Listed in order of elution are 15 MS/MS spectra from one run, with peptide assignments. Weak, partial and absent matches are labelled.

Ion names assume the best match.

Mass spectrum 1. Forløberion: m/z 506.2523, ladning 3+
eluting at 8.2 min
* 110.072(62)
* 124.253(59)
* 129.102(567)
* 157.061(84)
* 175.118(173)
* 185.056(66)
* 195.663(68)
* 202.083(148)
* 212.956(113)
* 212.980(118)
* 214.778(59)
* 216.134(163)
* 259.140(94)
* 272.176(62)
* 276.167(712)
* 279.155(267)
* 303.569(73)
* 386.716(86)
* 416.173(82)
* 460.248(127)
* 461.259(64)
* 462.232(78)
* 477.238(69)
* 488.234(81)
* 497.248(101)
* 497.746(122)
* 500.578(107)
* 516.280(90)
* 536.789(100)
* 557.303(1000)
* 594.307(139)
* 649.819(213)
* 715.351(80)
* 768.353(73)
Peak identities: y1+ +R (175.118), y2+ +P (272.176), y4+ +ST (460.248), y5+ +P (557.303), y5++ (279.155), y7++ +SK (386.716), y10++ +GKD (536.789), y11++ +N(deam) (594.307), y13++ +NQ (715.351), y13+++ (477.238), b2+ +SN (202.083), y12-NH3++ (649.819), b2-NH3+ (185.056), precursor-NH3+++ (500.578), int. SK (216.134)
ID: SNQN(deam)GKDSKPSTPR
ID confidence: probable, 90%
Molecular formula: C60H101N21O25
Bond coverage: 9 of 13

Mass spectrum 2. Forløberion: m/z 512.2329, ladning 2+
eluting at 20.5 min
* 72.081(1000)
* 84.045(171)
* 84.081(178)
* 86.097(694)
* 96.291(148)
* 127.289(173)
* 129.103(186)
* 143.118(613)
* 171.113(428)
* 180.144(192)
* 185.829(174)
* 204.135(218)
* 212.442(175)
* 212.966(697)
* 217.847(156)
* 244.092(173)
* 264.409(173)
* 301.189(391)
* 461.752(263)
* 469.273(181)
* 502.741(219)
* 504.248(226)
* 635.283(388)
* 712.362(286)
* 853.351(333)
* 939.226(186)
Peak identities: y2+ +GK (204.135), y5+ +ANN(deam) (504.248), y6+ +M (635.283), y8+ +SM (853.351), b2+ +VA (171.113), y1-H2O+ (129.103), a2+ (143.118), immonium V (72.081), immonium K-NH3 (84.081)
ID: VASMMANN(deam)GK
ID confidence: likely, 75%
Runners-up: VASMMAN(deam)NGK, unlikely, 5%
Same sequence; the site is what is uncertain.

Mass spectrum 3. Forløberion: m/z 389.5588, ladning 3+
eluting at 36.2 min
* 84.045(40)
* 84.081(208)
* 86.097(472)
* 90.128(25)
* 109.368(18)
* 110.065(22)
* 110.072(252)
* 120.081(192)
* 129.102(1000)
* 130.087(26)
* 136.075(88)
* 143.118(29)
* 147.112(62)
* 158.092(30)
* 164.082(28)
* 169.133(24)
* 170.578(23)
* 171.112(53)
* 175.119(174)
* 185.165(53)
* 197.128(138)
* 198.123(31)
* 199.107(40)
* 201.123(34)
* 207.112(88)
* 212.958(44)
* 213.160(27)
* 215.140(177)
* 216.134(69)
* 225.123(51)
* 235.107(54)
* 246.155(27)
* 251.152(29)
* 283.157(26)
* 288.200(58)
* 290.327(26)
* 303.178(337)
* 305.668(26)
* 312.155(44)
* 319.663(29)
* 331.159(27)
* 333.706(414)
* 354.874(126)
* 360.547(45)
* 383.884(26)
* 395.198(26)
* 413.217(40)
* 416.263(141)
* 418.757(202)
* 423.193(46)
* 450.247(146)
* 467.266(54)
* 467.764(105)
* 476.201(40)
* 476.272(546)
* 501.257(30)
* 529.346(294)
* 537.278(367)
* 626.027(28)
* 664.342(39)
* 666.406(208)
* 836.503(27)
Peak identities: y1+ +R (175.119), y2+ +L (288.200), y3+ +Q (416.263), y4+ +L (529.346), y5+ +H (666.406), y5++ (333.706), y7+ +GI (836.503), y7++ (418.757), y8++ +N(deam) (476.272), y9+++ +K (360.547), b2+ +SK (216.134), b3+ +N(deam) (331.159), b5+ +GI (501.257), b6++ +H (319.663), y1-NH3+ (158.092), y8-NH3++ (467.764), b2-H2O+ (198.123), b2-NH3+ (199.107), precursor-NH3+++ (383.884), int. GI-CO (143.118), int. GI (171.112), int. IH (251.152), immonium Q-NH3 (84.045), immonium K-NH3 (84.081), immonium L/I (86.097), immonium H (110.072)
ID: SKN(deam)GIHLQLR
ID confidence: confident, 99%
Molecular formula: C50H87N17O15
Bond coverage: 8 of 9

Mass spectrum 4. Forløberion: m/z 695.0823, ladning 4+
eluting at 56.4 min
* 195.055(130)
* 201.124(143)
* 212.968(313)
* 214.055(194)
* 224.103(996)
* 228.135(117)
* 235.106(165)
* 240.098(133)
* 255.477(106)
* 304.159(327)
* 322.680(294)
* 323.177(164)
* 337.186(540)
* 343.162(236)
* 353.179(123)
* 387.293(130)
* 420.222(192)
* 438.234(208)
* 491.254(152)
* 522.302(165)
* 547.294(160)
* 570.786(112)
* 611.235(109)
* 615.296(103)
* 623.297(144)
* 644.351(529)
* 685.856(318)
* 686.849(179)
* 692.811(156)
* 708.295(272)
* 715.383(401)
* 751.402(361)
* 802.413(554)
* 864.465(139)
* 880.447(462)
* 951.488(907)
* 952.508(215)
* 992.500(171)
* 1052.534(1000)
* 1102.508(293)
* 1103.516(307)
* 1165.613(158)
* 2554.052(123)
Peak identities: y4+ (547.294), y5+ +P (644.351), y5++ (322.680), y6+ +A (715.383), y7+ +S (802.413), y10-NH3++ (570.786)
ID: TM(ox)SIVSYNHLGNNDGQNLSAPPQFR selected as M+1
ID confidence: possible, 45%

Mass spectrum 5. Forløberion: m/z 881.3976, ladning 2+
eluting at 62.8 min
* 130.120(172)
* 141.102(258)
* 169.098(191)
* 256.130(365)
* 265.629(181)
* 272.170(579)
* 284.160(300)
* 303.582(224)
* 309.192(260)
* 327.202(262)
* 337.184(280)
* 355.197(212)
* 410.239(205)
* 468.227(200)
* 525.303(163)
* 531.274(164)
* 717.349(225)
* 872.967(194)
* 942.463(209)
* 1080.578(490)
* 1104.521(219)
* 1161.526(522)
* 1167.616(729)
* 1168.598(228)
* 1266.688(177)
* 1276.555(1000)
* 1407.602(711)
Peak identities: y2+ +PR (272.170), y4+ +MQ (531.274), y5+ +W (717.349), y9+ (1104.521), y10+ +G (1161.526), y11+ +N(deam) (1276.555), y12+ +M (1407.602), b2+ +AP (169.098), b3+ +S (256.130), b4+ +V (355.197), b4-H2O+ (337.184), b5-H2O+ (468.227), a2+ (141.102), a4+ (327.202), int. PSV (284.160)
ID: APSVMN(deam)GGAQMWMQPR
ID confidence: probable, 90%
Molecular formula: C74H116N22O22S3
Bond coverage: 9 of 15
Protein match: Na(+)/H(+) exchange regulatory cofactor NHE-RF3 (PDZK1, Q3T0X8)
Organism: Bos taurus

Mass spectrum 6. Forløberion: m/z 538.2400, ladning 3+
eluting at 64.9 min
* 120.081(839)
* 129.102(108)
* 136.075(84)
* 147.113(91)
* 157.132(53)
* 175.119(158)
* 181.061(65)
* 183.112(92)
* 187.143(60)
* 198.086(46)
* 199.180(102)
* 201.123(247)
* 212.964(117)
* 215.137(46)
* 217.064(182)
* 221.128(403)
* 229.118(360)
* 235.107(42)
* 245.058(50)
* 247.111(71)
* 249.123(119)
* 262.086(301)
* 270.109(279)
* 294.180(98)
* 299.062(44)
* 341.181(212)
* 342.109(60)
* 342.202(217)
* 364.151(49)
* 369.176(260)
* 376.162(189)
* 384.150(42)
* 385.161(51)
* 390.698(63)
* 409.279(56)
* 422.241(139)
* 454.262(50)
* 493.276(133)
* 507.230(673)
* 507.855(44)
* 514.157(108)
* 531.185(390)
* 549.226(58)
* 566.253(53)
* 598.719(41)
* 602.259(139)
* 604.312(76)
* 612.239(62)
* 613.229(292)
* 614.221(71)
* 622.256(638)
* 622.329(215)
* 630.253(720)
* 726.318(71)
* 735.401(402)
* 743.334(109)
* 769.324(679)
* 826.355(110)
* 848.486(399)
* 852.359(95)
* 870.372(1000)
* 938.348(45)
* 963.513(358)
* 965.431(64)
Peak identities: y1+ +R (175.119), y3+ +NW(diox) (507.230), y4+ +D (622.256), y5+ +F (769.324), y6+ +T (870.372), b2+ +M(ox)N (262.086), b5+ +PGD (531.185), b6+ +V (630.253), b7+ +I (743.334), y2-NH3+ (376.162), y6-H2O+ (852.359), b2-CH4SO+ (198.086), b2-NH3+ (245.058), b3-NH3+ (342.109), b5-NH3+ (514.157), b6-CH4SO+ (566.253), b6-H2O+ (612.239), b6-NH3+ (613.229), b7-NH3+ (726.318), a6+ (602.259), int. IT-CO (187.143), int. IT (215.137), int. TF-CO (221.128), int. TF (249.123), int. PGD (270.109), int. TFD (364.151), int. PGDV (369.176), int. NPGD (384.150), immonium F (120.081)
ID: M(ox)NPGDVITFDNW(diox)R
ID confidence: probable, 90%
Molecular formula: C69H101N19O24S
Bond coverage: 8 of 12
Protein match: gamma-butyrobetaine dioxygenase (BBOX1, F1N4U6)
Organism: Bos taurus

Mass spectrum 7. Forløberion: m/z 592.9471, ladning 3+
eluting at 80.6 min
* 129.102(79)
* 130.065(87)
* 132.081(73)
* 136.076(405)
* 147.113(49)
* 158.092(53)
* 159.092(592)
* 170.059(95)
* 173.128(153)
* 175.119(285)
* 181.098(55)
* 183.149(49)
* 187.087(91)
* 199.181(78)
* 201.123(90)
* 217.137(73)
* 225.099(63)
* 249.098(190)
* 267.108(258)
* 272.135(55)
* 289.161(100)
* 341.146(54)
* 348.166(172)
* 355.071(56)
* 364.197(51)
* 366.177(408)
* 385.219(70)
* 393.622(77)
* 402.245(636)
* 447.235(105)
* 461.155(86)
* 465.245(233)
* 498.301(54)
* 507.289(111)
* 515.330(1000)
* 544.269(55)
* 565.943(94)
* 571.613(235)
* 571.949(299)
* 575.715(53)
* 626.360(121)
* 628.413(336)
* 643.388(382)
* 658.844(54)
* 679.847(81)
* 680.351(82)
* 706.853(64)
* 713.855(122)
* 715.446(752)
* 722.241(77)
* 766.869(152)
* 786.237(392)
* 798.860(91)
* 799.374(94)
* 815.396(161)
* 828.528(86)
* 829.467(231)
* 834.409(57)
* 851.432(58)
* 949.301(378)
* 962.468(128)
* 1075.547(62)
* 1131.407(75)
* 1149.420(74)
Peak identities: y1+ +R (175.119), y2+ +N (289.161), y3+ +L (402.245), y4+ +I (515.330), y5+ +L (628.413), y6+ +S (715.446), y7+ +L (828.528), y11++ (679.847), y12++ +C(pam) (766.869), y13++ +P (815.396), b6+ (786.237), b7+ +Y (949.301), b9+ +LS (1149.420), y1-NH3+ (158.092), y2-NH3+ (272.135), y3-NH3+ (385.219), y4-NH3+ (498.301), b2-CH4SO+ (181.098), b6-CH4SO+ (722.241), b9-H2O+ (1131.407), precursor-CH4SO+++ (571.613), int. LS-CO (173.128), int. LS (201.123), immonium Y (136.076), precursor-CH4SO+++ M+1 (571.949), y11++ M+1 (680.351)
ID: M(ox)PC(pam)TEDYLSLILNR + a sodium ion in place of a proton (+21.982 Da) (site open)
ID confidence: probable, 90%
Protein match: Albumin (ALB, P02769)
Organism: Bos taurus

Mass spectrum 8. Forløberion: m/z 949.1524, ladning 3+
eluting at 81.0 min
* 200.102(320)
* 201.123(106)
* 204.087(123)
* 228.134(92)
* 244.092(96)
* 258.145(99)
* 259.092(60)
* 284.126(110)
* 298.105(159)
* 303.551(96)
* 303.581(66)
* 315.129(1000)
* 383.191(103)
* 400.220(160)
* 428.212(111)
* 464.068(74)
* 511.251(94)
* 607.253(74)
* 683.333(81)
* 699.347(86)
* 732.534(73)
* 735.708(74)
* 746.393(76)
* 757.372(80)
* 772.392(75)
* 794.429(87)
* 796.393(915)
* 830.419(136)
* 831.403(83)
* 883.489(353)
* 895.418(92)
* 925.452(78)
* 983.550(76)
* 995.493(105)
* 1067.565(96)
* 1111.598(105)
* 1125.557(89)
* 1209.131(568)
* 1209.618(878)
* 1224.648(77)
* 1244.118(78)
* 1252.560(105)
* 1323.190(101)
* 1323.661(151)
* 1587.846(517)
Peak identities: y8+ (883.489), y10+ +EV (1111.598), y14+ (1587.846), y14++ (794.429), y19++ (1067.565), y22++ +PAD (1209.131), y24++ +DL (1323.190), b2+ +AQ (200.102), b3+ +D (315.129), b4+ +L (428.212), b3-NH3+ (298.105), a4+ (400.220), int. VQ (228.134), int. QD (244.092), int. PAD (284.126), int. PADV (383.191), int. PADVQ (511.251)
ID: AQDLPADVQTAFPHELEVPVLAEAQR selected as M+1
ID confidence: possible, 40%
Runners-up: AQDLPADVQ(deam)TAFPHELEVPVLAEAQR, unlikely, 35%
The extra dalton could be deamidation or an isotope peak.

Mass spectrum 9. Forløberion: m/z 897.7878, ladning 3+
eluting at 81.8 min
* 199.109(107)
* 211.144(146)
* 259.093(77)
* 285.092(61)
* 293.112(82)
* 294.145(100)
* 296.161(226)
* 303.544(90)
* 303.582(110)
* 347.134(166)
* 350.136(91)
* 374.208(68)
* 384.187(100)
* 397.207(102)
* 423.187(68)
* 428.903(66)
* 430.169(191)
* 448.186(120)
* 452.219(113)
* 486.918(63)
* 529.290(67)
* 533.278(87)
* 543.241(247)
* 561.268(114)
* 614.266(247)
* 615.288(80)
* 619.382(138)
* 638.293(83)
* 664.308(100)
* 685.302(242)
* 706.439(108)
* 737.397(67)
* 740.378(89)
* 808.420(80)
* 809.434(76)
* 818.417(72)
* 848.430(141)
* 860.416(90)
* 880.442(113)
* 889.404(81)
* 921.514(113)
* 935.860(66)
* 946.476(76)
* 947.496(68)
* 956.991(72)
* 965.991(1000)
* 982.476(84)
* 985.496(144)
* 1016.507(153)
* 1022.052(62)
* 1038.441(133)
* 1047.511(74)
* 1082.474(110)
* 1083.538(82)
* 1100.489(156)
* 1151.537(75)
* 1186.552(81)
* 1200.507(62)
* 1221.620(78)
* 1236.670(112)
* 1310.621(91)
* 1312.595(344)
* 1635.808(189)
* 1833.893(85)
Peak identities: y4+ (452.219), y5+ +W (638.293), y7+ +PL (848.430), y8+ +H (985.496), y11+ +PDD (1312.595), y14+ +PII (1635.808), y14++ (818.417), y16+ +PT (1833.893), y17++ +P (965.991), y18++ +T (1016.507), b3+ +AGW(diox) (347.134), b4+ +T (448.186), b5+ +I (561.268), y15-NH3++ (860.416), y17-H2O++ (956.991), b4-H2O+ (430.169), int. TPP (296.161), int. TPPT (397.207), int. PPTPII (619.382)
ID: AGW(diox)TIVTPPTPIIPDDHPLWMSSK
ID confidence: probable, 85%
Molecular formula: C124H187N29O36S
Bond coverage: 12 of 23

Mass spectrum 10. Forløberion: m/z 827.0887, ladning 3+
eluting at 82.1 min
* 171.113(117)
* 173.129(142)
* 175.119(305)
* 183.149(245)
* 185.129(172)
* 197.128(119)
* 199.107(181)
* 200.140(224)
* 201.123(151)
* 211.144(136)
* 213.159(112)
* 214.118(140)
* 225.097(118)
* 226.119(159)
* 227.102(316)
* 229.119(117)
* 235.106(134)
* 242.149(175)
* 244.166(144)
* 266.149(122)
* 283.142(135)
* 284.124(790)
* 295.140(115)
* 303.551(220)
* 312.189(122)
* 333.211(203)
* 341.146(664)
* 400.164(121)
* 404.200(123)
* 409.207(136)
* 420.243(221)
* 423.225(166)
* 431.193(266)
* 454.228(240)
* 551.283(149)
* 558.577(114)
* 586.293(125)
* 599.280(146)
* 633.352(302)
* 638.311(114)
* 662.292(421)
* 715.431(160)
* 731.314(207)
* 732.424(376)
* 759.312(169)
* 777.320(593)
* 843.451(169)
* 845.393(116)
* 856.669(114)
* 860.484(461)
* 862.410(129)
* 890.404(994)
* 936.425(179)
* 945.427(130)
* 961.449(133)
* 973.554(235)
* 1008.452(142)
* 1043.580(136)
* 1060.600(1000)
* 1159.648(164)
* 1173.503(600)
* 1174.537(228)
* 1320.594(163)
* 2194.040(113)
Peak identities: y3+ +SVK (333.211), y4+ +S (420.243), y6+ +NV (633.352), y7+ +V (732.424), y8+ +Q (860.484), y9+ +L (973.554), y10+ +S (1060.600), y11+ +V (1159.648), b3+ +PGA (226.119), b4+ +C(pam) (400.164), b6+ +YV (662.292), b7+ +D (777.320), b8+ +I (890.404), b11+ +PAD (1173.503), b12+ +F (1320.594), y8-NH3+ (843.451), y10-NH3+ (1043.580), b7-H2O+ (759.312), a8+ (862.410), int. SL-CO (173.129), int. IP-CO (183.149), int. SL (201.123), int. IP (211.144), int. VN (214.118), int. DI (229.119), int. LQ (242.149), int. PAD (284.124), int. PADF (431.193)
ID: PGAC(pam)YVDIPADFVSLQVNVSSVK
ID confidence: confident, 99%
Molecular formula: C111H175N27O35S
Bond coverage: 14 of 22
Protein match: 2-hydroxyacyl-CoA lyase 1 (HACL1, F1MVP8)
Organism: Bos taurus

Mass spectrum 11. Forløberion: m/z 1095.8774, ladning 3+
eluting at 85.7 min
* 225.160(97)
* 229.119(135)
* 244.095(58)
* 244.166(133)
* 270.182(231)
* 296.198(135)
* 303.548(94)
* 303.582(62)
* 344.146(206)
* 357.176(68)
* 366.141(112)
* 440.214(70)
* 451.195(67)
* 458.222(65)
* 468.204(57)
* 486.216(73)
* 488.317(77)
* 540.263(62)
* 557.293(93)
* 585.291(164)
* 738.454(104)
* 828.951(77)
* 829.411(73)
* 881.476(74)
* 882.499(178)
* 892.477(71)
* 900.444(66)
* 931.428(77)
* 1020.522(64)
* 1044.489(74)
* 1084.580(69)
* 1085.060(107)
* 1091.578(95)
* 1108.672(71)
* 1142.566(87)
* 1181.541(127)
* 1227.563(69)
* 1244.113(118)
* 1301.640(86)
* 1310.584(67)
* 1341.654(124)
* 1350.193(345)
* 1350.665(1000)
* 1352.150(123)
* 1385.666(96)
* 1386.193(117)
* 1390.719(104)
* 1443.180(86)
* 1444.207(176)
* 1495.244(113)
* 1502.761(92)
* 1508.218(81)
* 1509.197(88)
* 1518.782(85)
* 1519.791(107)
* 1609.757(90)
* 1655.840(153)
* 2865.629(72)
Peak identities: y4+ (488.317), y7+ +QEF (892.477), y8+ +Q (1020.522), y9+ +A (1091.578), y12+ +AEV (1390.719), y13+ +Q (1518.782), y14+ +H (1655.840), y19++ (1084.580), y22++ +GFD (1244.113), y23++ +D (1301.640), y24++ +P (1350.193), y25++ +A (1385.666), y26++ +D (1443.180), b3+ +GLV (270.182), b6+ +EDA (585.291), y24-NH3++ (1341.654), a6+ (557.293), int. VED (344.146), y13+ M+1 (1519.791)
ID: GLVEDAPDGFDASQLLHQAEVAQQEFLEVK selected as M+2
ID confidence: possible, 55%
Runners-up: GLVEDAPDGFDASQ(deam)LLHQAEVAQQEFLEVK selected as M+1, unlikely, 35%
The extra dalton could be deamidation or an isotope peak.
Protein match: Microtubule actin crosslinking factor 1 (MACF1, A0AAA9T0L5)
Organism: Bos taurus

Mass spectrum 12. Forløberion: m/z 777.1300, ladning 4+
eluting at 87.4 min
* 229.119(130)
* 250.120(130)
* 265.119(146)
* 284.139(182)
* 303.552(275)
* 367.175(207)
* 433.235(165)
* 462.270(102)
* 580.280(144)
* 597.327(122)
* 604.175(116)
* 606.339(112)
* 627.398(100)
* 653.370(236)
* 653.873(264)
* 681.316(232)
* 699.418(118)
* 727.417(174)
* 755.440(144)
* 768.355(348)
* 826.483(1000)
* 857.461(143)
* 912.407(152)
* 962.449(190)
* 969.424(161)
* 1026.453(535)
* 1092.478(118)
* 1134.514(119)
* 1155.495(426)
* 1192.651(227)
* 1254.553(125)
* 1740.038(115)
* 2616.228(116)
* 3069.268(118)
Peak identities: y4+ (433.235), y5+ +M(ox) (580.280), y6+ +T (681.316), y7+ +S (768.355), y9+ +GS (912.407), y10+ +G (969.424), y11+ +G (1026.453), y12+ +E (1155.495), y13+ +V (1254.553), b6+ (627.398), b8+ +AG (755.440), b9+ +A (826.483), y11-CH4SO+ (962.449), b12-H2O+ (1192.651), int. VE (229.119), int. TY (265.119), int. PW (284.139)
ID: VPLIGFAGAPWTLMTYMVEGGGSSTM(ox)SQAK selected as M+2
ID confidence: probable, 90%
Molecular formula: C138H215N33O42S3
Bond coverage: 12 of 29
Protein match: Uroporphyrinogen decarboxylase (UROD, A0AAA9RWR1)
Organism: Bos taurus

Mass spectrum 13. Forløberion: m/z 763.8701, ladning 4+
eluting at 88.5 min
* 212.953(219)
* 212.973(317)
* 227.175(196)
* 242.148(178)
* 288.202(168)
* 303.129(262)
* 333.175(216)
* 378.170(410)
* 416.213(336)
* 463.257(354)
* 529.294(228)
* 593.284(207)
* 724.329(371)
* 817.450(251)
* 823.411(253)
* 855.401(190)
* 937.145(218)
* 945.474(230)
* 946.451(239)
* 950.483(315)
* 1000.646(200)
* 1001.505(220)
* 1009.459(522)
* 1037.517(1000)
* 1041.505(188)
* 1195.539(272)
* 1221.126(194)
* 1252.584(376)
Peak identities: y3+ +ADK (333.175), y5+ +LM(ox) (593.284), y6+ +M (724.329), y7+ +V (823.411), y9+ +GE (1009.459), y10+ +W (1195.539), y11+ +G (1252.584), b3+ +STN (303.129), b4+ +L (416.213), b5+ +L (529.294), b11-H2O+ (1041.505)
ID: STNLLAAETASLEEQLQGWGEVMLM(ox)ADK selected as M+1
ID confidence: likely, 75%
Runners-up: STNLLAAETASLEEQLQGWGEVM(ox)LMADK selected as M+1, unlikely, 15%
Same sequence; the site is what is uncertain.
Protein match: ADP ribosylation factor like GTPase 6 interacting protein 1 (ARL6IP1, A0AAA9T4I3)
Organism: Bos taurus

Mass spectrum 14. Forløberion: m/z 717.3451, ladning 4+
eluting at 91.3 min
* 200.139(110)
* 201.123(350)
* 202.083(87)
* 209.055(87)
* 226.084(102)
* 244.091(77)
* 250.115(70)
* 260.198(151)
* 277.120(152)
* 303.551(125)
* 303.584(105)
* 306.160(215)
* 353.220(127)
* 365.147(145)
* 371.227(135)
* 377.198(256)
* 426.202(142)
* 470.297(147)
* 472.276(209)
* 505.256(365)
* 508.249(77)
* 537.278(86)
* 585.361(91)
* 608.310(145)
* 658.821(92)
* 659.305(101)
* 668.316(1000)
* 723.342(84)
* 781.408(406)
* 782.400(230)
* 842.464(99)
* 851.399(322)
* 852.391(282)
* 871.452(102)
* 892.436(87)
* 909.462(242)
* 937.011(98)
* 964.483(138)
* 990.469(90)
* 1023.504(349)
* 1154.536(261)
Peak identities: y2+ +MR (306.160), y3+ +A (377.198), y4+ +Q (505.256), y5+ +Y (668.316), y6+ +L (781.408), y7+ +Q (909.462), y8+ +N (1023.504), y9+ +M (1154.536), y10++ +Y (659.305), b2+ +SL (201.123), b4+ +LG (371.227), b5+ +V (470.297), b9+ (990.469), y7-NH3+ (892.436), b4-H2O+ (353.220), int. SN (202.083), int. FE (277.120), int. SNY (365.147)
ID: SLLGVFEEDATAISNYMNQLYQAMR selected as M+2
ID confidence: probable, 85%
Runners-up: SLLGVFEEDATAISN(deam)YMNQLYQAMR selected as M+1, unlikely, 15%
The extra dalton could be deamidation or an isotope peak.
Molecular formula: C125H194N32O41S2
Bond coverage: 13 of 24
Protein match: DCC-interacting protein 13-alpha (APPL1, A5PKI0)
Organism: Bos taurus

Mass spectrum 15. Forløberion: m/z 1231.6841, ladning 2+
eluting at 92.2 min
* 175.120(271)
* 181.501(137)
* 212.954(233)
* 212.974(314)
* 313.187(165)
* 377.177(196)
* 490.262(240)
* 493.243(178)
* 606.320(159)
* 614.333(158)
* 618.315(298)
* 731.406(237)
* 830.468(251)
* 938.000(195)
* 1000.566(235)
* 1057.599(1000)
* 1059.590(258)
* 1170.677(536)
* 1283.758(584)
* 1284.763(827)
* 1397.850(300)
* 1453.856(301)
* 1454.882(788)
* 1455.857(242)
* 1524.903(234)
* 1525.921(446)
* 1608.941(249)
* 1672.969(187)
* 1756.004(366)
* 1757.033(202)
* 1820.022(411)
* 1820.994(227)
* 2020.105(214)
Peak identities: y1+ +R (175.120), y3+ +SD (377.177), y4+ +L (490.262), y6+ +GA (618.315), y7+ +L (731.406), y8+ +V (830.468), y10+ +GL (1000.566), y11+ +G (1057.599), y12+ +I (1170.677), y13+ +L (1283.758), y15+ +GI (1453.856), y16+ +A (1524.903), int. LAQ (313.187), y13+ M+1 (1284.763)
ID: ELAQSIFM(ox)AGILIGGLVLGALSDR selected as M+2
ID confidence: confident, 99%
Molecular formula: C110H186N28O33S
Bond coverage: 12 of 23

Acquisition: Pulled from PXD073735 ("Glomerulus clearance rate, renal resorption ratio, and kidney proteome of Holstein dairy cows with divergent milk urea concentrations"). The sample comes from Bos taurus. Recorded for this sample: strain: German Holstein; material: kidney cortex and medulla; medium: total mixed ration, 15% crude protein. The digestion used trypsin. MS used: Q Exactive HF.